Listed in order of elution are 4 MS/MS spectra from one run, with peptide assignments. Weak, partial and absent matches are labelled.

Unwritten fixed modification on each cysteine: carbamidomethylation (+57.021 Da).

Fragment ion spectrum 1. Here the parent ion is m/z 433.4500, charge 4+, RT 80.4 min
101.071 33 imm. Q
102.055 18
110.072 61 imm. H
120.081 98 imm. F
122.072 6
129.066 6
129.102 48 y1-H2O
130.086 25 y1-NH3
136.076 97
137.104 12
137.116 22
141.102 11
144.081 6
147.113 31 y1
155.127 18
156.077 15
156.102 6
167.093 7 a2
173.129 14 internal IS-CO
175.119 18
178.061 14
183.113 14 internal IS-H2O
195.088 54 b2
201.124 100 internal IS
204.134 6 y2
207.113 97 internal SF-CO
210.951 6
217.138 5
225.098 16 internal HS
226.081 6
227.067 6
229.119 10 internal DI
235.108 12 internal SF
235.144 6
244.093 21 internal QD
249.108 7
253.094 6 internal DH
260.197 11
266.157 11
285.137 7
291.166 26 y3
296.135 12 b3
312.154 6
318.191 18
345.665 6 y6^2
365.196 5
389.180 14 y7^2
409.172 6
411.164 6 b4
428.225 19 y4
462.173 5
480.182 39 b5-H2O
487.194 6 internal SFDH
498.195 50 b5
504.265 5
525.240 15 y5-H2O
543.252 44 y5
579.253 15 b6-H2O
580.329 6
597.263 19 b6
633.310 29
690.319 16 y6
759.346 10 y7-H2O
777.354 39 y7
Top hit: GHTDSVQDISFDHSGK at M+1 (confidence 90%)
Calculated monoisotopic mass: 1728.7703 Da
Intensity explained: 72%
Measured neutral mass: 1729.771 Da (M+1 peak)

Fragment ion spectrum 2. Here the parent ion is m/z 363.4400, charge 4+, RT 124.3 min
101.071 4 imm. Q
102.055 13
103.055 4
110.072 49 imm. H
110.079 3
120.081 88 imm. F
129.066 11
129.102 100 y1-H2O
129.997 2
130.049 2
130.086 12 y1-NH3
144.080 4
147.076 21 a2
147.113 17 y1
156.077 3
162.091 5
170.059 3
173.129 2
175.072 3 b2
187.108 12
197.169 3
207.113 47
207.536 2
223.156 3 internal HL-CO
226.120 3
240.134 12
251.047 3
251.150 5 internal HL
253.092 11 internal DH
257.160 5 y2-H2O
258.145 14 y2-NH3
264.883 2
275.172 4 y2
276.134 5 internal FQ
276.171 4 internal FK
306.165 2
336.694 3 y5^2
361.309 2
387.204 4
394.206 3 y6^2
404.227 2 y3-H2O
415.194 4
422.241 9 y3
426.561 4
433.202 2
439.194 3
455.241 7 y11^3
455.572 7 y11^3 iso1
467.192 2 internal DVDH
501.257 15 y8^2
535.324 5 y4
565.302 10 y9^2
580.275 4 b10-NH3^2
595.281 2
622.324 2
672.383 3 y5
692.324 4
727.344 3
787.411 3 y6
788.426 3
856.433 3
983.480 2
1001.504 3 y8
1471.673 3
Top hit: SSFKDVDHLFQK (confidence 99%)
Calculated monoisotopic mass: 1449.7252 Da
Mass error: +3.9 ppm
Intensity explained: 70%
Measured neutral mass: 1449.731 Da

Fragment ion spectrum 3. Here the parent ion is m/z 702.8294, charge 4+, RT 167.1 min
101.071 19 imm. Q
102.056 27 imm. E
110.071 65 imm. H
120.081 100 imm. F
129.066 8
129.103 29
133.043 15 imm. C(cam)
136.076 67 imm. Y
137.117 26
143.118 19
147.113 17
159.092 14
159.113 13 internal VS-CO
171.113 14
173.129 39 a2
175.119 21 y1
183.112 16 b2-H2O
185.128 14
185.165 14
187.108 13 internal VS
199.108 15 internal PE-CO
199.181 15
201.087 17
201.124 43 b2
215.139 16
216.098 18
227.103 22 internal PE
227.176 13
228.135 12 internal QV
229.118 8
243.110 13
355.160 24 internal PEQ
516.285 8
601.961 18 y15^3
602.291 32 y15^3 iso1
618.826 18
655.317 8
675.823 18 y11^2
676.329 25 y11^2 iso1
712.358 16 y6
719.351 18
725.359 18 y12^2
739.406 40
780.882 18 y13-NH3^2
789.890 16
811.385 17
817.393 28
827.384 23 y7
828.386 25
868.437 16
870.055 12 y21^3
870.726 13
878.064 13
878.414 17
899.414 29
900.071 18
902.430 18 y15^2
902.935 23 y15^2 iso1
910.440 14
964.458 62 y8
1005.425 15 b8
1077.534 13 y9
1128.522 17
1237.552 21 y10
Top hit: ISM[+15.9949]FCHVNPEQVICIHDVSSTYR (confidence 90%)
Calculated monoisotopic mass: 2807.2829 Da
Mass error: +2.0 ppm
Intensity explained: 60%
Measured neutral mass: 2807.288 Da

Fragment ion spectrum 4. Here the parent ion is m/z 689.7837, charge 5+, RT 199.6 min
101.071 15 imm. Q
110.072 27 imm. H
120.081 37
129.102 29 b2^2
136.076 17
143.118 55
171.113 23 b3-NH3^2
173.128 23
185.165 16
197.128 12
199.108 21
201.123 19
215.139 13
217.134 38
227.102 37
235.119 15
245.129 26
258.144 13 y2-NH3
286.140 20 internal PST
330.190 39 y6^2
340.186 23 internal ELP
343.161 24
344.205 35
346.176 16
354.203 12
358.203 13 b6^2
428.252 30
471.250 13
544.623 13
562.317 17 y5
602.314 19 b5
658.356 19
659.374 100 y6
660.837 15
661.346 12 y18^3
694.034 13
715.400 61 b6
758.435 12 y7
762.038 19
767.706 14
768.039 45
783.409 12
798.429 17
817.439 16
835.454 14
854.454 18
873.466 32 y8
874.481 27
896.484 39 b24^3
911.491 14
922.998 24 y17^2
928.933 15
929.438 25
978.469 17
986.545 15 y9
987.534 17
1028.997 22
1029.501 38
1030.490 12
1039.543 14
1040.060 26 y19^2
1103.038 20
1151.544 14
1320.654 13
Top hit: KKTDELPQLVTLPHPN[+0.9840]LHGPEILDVPSTVQK (confidence 35%) / KKTDELPQLVTLPHPNLHGPEILDVPSTVQK at M+1 (confidence 25%) / KKTDELPQ[+0.9840]LVTLPHPNLHGPEILDVPSTVQK (confidence 25%)
Measured neutral mass: 3443.882 Da

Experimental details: The specimen is from Homo sapiens. The peptides come from proteins digested with trypsin. Peptide fragmentation: HCD.